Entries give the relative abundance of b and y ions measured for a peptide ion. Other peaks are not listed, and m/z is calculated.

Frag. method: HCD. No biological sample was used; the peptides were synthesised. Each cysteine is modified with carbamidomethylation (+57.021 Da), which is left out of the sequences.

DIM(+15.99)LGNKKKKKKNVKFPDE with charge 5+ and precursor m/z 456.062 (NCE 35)
148.060	100	y1
229.118	19	b2
263.087	12	y2
318.155	1	y5++
360.140	22	y3
376.154	7	b3
496.968	2	y12+++
507.209	5	y4
539.666	1	y13+++
547.999	16	b14+++
552.806	1	y9++
577.681	3	y14+++
590.698	6	b15+++
596.688	21	y15+++
634.383	30	y16+++
639.720	2	b16+++
680.901	4	y11++
683.394	3	y17+++
744.948	2	y12++
821.495	4	b14++

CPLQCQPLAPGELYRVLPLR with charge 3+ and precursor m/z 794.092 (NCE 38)
175.119	37	y1
258.091	12	b2
371.175	70	b3
385.256	13	y3
498.340	6	y4
499.233	20	b4
515.332	10	y8++
597.408	6	y5
608.364	1	y10++
656.890	34	y11++
659.264	4	b5
692.409	18	y12++
748.951	9	y13++
787.323	2	b6
797.477	100	y14++
861.507	11	y15++
941.522	31	y16++
1005.551	16	y17++
1062.093	9	y18++
1312.774	8	y11
1383.811	2	y12
1593.948	1	y14

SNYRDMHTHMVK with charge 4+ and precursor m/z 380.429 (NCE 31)
147.113	100	y1
202.082	16	b2
246.181	24	y2
251.467	5	y6+++
257.644	10	y4++
295.147	7	y7+++
308.168	18	y5++
376.697	25	y6++
377.222	21	y3
439.878	15	y10+++
442.217	10	y7++
477.892	9	y11+++
514.281	14	y4
521.247	5	b4
571.743	7	b9++
615.328	17	y5
636.274	13	b5
752.387	4	y6

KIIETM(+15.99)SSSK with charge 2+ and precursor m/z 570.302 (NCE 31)
147.113	13	y1
234.145	7	y2
242.186	16	b2
321.177	3	y3
355.270	8	b3
408.209	10	y4
449.713	1	y8++
484.313	2	b4
555.244	5	y5
656.292	18	y6
785.335	31	y7
898.419	100	y8
1011.503	34	y9

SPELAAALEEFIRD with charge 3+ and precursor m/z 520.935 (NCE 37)
134.045	13	y1
185.092	9	b2
290.146	58	y2
314.135	32	b3
403.230	55	y3
427.219	19	b4
498.256	33	b5
550.298	93	y4
569.293	53	b6
640.330	46	b7
679.341	100	y5
753.414	7	b8
808.384	84	y6
921.468	10	y7

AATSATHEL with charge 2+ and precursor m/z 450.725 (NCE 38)
132.102	15	y1
143.081	84	b2
244.129	9	b3
398.203	100	y3
499.251	45	y4
570.288	31	y5
657.320	43	y6
758.368	15	y7

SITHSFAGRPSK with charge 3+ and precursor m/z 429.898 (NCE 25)
147.113	2	y1
201.123	15	b2
220.119	1	b4++
234.145	1	y2
263.635	1	b5++
272.664	1	y5++
302.171	2	b3
308.182	1	y6++
331.198	2	y3
337.169	1	b6++
372.687	1	b7++
381.716	2	y7++
425.233	11	y8++
439.230	2	b4
479.249	1	b9++
487.299	1	y4
493.762	23	y9++
526.262	2	b5
527.775	1	b10++
544.286	100	y10++
571.291	4	b11++
600.828	4	y11++
615.357	6	y6
673.330	1	b6
762.426	4	y7
849.458	13	y8

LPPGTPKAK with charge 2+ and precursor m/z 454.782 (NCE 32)
147.113	2	y1
211.144	20	b2
218.150	4	y2
346.245	1	y3
349.713	22	y7++
398.240	71	y8++
443.298	13	y4
544.345	2	y5
601.367	5	y6
698.420	100	y7
795.472	5	y8